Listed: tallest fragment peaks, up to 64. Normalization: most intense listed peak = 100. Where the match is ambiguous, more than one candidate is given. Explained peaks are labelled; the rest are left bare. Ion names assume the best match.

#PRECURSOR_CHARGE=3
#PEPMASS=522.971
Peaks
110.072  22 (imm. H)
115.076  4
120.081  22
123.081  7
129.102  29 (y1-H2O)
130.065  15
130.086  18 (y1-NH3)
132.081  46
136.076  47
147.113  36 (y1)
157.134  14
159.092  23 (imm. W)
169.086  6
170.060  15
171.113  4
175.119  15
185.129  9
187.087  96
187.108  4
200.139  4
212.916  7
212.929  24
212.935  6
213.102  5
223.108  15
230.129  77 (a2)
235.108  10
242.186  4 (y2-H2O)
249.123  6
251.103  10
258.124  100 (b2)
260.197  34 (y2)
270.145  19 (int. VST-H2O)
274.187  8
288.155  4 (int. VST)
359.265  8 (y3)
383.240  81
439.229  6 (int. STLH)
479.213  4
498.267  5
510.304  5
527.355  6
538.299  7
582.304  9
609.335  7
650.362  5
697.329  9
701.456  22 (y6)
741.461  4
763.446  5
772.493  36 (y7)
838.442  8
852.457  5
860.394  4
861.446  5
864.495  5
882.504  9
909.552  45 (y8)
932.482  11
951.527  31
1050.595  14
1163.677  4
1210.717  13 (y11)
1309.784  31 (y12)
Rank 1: AWVSTLHATQLVLK
Conf.: very strong, 98%
Mods: none
Molecular formula: C73H119N19O19
Intensity explained: 45%
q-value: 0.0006
Neutral mass: 1565.891 Da

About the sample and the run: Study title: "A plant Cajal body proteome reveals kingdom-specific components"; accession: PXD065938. The sample was obtained from Nicotiana benthamiana. The sample: material: leaf; extract: streptavidin-enriched biotinylated proteins; treatment: biotin labelling; method: Q Exactive HF, top7; pooled peak list. The peptides result from digestion with trypsin. Peaks come from MaxQuant's processed lists, in which most multiply charged fragments are given as 1+.